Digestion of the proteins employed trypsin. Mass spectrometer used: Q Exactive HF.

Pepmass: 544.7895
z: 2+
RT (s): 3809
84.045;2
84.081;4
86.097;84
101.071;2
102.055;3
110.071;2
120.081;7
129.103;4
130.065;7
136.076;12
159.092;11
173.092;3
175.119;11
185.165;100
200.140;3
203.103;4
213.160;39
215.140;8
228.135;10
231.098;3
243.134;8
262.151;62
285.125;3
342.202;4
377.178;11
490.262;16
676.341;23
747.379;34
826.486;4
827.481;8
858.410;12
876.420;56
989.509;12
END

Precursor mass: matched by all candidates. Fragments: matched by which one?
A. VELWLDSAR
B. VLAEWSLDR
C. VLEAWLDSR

VLEAWLDSR, listed as C. Matched b and y ions stand at 4 for A, 6 for B and 10 for C.

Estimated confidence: 99%
What each peak is: 175.119 is y1, 262.151 is y2, 377.178 is y3, 490.262 is y4, 676.341 is y5, 747.379 is y6, 876.420 is y7, 989.509 is y8, 213.160 is b2, 342.202 is b3, 858.410 is y7-H2O, 185.165 is a2, 215.140 is LE-CO internal, 243.134 is LE internal, 84.045 is Imm-E-H2O, 86.097 is Imm-L/I, 102.055 is Imm-E, 159.092 is Imm-W